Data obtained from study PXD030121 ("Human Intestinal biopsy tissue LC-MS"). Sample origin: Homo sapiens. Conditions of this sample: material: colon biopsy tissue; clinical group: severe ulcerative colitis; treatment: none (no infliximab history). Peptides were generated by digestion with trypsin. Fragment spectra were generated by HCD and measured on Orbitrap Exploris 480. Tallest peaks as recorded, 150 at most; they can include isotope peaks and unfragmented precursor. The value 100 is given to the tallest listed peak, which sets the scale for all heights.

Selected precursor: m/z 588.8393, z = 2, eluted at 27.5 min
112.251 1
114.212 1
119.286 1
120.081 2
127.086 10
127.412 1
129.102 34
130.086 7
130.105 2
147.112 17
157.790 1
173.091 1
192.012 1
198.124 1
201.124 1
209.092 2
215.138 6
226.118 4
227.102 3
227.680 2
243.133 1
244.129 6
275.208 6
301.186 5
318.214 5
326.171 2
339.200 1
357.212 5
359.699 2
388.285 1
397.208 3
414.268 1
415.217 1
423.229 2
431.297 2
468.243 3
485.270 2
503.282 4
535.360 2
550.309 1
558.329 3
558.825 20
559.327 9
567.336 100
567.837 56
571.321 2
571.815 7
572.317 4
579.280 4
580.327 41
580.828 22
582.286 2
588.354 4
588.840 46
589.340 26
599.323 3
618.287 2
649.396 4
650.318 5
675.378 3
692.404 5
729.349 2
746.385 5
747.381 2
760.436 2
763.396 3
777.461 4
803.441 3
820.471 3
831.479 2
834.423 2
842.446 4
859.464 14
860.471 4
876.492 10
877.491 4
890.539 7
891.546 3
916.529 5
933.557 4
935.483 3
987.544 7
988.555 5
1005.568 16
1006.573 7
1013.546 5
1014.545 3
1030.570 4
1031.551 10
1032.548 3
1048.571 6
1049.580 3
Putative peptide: KDLQNFLK[+43.0058]K, probability 90%
PTMs: carbamylation on K8
Chemical formula: C53H89N15O15
Calculated mass: 1175.6663 Da
Protein's organism: Homo sapiens
Observed mass: 1175.664 Da
Order taken from the database: none
Explained peaks: 147.112: y(1); 318.214: y(2); 431.297: y(3); 692.404: y(5); 820.471: y(6); 933.557: y(7); 1048.571: y(8); 244.129: b(2); 357.212: b(3); 485.270: b(4); 599.323: b(5); 746.385: b(6); 859.464: b(7); 1030.570: b(8); 129.102: y(1)-H2O; 130.086: y(1)-NH3; 301.186: y(2)-NH3; 414.268: y(3)-NH3; 675.378: y(5)-NH3; 803.441: y(6)-NH3; 916.529: y(7)-NH3; 1031.551: y(8)-NH3; 226.118: b(2)-H2O; 227.102: b(2)-NH3; 339.200: b(3)-H2O; 468.243: b(4)-NH3; 582.286: b(5)-NH3; 729.349: b(6)-NH3; 842.446: b(7)-NH3; 1013.546: b(8)-NH3; 571.321: a(5); 580.327: p-NH3 2+; 588.840: p 2+; 120.081: Imm-F; 130.105: y(1)-H2O isotope; 580.828: p-NH3 2+ isotope; 589.340: p 2+ isotope; 747.381: b(6) isotope; 860.471: b(7) isotope; 1014.545: b(8)-NH3 isotope; 1032.548: y(8)-NH3 isotope; 1049.580: y(8) isotope